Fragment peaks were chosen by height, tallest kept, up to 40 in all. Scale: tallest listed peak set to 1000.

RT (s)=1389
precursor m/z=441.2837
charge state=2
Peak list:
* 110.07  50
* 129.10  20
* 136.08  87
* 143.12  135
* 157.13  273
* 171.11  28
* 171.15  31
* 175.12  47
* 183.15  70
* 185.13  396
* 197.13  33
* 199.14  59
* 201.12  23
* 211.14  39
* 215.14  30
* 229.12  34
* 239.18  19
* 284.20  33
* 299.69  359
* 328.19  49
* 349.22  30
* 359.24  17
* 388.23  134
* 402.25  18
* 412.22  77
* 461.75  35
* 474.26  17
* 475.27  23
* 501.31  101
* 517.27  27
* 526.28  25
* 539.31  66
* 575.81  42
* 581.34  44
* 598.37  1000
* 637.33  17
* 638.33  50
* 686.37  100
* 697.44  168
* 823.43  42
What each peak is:
a(2): 157.13
y(1): 175.12
internal PI-CO: 183.15
b(2): 185.13
internal VP: 197.13
internal PI: 211.14
b(3): 284.20
y(5)^2: 299.69
y(6)^2: 349.22
y(3): 388.23
y(4): 501.31
y(5)-NH3: 581.34
y(5): 598.37
y(6): 697.44
Candidate: AIVPIVNR
Match confidence: confident
Molecular formula: C40H72N12O10
Theoretical neutral mass: 880.5494 Da
Precursor error: +3.9 ppm
Backbone bonds with an ion: 5 of 7
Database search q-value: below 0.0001
Protein: Valine--tRNA ligase (valS, F0RAM1)
Residues: 244-251
Order not fixed by the main ion series: A1-I2, V6-N7
Likely also present: GLVEVHFHNLR, charge 3, m/z 440.91; its peaks: b(2) 171.11, y(3) 402.25, y(4) 539.31, y(5) 686.37, y(6) 823.43

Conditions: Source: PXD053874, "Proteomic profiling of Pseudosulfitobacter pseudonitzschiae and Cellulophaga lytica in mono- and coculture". The study covers Cellulophaga lytica and Pseudosulfitobacter pseudonitzschiae. Recorded for this sample: material: cells from agar colonies; medium: RMAR agar (1.2% agar). Digestion of the proteins employed trypsin. Measured on Orbitrap Exploris 480 (HCD).